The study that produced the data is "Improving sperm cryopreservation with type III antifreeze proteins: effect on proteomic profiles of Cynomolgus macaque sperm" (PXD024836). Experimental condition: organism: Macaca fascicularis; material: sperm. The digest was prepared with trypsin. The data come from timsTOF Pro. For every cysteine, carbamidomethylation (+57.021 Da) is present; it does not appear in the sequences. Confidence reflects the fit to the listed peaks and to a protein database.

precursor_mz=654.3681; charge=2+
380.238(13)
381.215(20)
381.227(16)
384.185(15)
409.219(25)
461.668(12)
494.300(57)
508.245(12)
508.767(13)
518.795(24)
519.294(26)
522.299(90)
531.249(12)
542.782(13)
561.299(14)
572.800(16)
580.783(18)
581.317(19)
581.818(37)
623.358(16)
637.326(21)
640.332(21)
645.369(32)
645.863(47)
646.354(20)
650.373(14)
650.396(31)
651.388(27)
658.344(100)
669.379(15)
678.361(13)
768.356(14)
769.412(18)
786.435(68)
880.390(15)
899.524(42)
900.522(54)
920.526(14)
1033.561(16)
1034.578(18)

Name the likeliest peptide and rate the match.
1. GTLHLKPTANQK, high, 99%

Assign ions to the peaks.
658.344 y6, 522.299 b5, 786.435 y7, 645.863 p-NH3^2, 899.524 y8, 645.369 p-H2O^2, 650.396 b6, 519.294 y9^2+i, 409.219 b4, 518.795 y9^2, 640.332 y6-H2O, 581.317 b11^2, 769.412 y7-NH3, 572.800 b11-NH3^2, 1033.561 b10, 384.185 PTAN internal, 561.299 y5, 508.767 b10-NH3^2

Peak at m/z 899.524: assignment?
Identity of m/z 899.524: y8 - the last 8 residues (LKPTANQK), charge 1+.

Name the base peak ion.
Peak at m/z 658.344, assigned y6: the last 6 residues (PTANQK), charge 1+.

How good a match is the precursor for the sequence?
From the calculated m/z, 654.3751, an error of -10.8 ppm follows.

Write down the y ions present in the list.
y5, y6, y7, y8 and y9.